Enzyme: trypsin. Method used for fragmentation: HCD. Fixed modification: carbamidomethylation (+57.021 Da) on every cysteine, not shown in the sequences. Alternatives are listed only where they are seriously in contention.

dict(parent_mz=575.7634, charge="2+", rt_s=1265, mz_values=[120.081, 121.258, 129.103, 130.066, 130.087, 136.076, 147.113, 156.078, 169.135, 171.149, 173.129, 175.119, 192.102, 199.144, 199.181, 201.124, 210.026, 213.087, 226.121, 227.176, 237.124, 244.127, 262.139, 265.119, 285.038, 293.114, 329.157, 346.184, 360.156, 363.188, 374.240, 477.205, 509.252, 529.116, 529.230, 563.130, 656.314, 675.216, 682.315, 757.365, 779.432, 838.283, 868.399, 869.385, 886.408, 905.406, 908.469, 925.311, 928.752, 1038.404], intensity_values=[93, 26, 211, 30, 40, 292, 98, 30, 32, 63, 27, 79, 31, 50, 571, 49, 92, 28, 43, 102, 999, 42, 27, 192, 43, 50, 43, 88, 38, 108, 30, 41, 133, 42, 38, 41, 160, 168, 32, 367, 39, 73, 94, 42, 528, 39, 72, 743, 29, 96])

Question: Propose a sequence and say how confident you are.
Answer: TYETFYGNR - very strong

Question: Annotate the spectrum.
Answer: Imm-F at 120.081 | Imm-Y at 136.076 | y1 at 175.119 | a2 at 237.124 | b2 at 265.119 | internal YE at 293.114 | y3-NH3 at 329.157 | y3 at 346.184 | y4 at 509.252 | y5 at 656.314 | y6 at 757.365 | y7-H2O at 868.399 | y7-NH3 at 869.385 | y7 at 886.408

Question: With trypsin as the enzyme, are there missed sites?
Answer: Missed cleavages: none.

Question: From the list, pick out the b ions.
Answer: b2.